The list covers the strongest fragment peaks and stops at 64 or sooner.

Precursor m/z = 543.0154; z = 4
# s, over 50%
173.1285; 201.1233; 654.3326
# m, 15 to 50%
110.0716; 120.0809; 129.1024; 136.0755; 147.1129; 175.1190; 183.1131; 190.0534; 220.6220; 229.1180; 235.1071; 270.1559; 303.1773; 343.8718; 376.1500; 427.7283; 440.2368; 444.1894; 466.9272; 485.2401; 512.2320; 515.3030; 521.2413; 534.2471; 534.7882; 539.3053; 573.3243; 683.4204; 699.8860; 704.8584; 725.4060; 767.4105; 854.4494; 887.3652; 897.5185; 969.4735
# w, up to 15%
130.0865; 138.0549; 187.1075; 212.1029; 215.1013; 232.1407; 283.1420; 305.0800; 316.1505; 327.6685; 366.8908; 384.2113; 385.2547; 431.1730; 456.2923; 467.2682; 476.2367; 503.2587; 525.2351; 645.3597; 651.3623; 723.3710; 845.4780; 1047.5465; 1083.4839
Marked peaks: 175.1190 y1 | 232.1407 y2 | 303.1773 y3 | 440.2368 y4 | 220.6220 y4(2+) | 539.3053 y5 | 270.1559 y5(2+) | 654.3326 y6 | 327.6685 y6(2+) | 767.4105 y7 | 384.2113 y7(2+) | 854.4494 y8 | 427.7283 y8(2+) | 969.4735 y9 | 485.2401 y9(2+) | 512.2320 b4 | 887.3652 b7 | 444.1894 b7(2+) | 476.2367 y9-18(2+) | 1083.4839 b9-18 | 316.1505 int(TVD) | 376.1500 int(PYD) | 110.0716 immonium H | 136.0755 immonium Y
Possible sequences:
- LNM[Oxidation]HPYDLTVDSLDVHAGR, near certain, 99%
Modifications: oxidation on M3 | Formula: C93H145N27O31S | Precursor error: +0.2 ppm | Share of listed intensity explained: 42% | Bond coverage: 11 of 18 | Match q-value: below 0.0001

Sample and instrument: Material from Mus musculus was analysed. Sample details: genotype: wild type; material: skeletal muscle; extract: integral membrane fraction (carbonate-extracted); time: adult. The digestion used trypsin.